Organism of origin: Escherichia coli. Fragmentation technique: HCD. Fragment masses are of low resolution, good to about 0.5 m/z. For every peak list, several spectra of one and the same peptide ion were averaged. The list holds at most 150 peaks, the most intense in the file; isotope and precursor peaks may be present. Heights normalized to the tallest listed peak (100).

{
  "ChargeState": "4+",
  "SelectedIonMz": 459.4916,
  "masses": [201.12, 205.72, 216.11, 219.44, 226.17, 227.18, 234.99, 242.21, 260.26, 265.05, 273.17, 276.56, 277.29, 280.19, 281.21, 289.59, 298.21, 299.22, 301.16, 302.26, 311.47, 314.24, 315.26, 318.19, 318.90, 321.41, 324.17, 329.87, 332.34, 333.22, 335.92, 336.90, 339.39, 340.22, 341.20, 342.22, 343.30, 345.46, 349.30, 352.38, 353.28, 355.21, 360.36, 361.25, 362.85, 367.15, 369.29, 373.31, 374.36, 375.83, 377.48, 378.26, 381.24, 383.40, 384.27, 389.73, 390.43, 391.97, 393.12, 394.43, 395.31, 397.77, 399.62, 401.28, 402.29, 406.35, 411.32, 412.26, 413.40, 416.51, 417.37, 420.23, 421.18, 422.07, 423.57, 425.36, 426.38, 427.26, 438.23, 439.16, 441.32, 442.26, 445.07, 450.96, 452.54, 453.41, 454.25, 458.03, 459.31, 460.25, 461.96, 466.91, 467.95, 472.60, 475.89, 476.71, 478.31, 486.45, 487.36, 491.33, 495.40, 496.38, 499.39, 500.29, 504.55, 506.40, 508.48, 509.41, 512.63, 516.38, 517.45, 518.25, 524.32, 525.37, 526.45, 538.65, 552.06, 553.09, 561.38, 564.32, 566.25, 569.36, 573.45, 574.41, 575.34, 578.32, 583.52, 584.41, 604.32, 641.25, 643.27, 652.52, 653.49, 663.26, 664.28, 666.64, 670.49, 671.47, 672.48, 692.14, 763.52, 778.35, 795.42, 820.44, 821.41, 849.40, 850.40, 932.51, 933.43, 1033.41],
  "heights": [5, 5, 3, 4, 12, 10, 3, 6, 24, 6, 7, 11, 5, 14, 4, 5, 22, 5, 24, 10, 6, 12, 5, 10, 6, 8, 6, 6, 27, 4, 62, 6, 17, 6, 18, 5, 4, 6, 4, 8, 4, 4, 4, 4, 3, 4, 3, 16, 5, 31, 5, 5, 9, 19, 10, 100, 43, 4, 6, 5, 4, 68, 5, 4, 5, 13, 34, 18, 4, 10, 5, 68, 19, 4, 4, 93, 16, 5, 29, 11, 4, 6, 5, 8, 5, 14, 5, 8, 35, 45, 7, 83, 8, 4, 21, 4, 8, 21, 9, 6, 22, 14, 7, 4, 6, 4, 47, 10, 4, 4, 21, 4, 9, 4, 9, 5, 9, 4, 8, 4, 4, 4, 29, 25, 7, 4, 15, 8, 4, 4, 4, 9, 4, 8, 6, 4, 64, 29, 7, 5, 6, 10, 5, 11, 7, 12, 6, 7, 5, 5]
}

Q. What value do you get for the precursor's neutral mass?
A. From (m/z − 1.00728) × 4 we get 1833.937 Da.

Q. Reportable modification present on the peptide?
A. No, there is none to report.

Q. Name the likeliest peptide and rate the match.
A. HYHPQDATTNPSLLLK - high

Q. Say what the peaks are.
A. 260.26 y2; 273.17 a2; 301.16 b2; 332.34 b5²⁺; 335.92 y6²⁺; 373.31 y3; 374.36 y3 13C; 389.73 b6²⁺; 420.23 b3-H2O; 421.18 b3-H2O 13C; 425.36 b7²⁺; 438.23 b3; 439.16 b3 13C; 466.91 b8-H2O²⁺; 475.89 b8²⁺; 486.45 y4; 487.36 y4 13C; 526.45 b9²⁺; 573.45 y5; 583.52 b10²⁺; 652.52 y6-H2O; 663.26 b5; 670.49 y6; 671.47 y6 13C; 778.35 b6; 849.40 b7; 850.40 b7 13C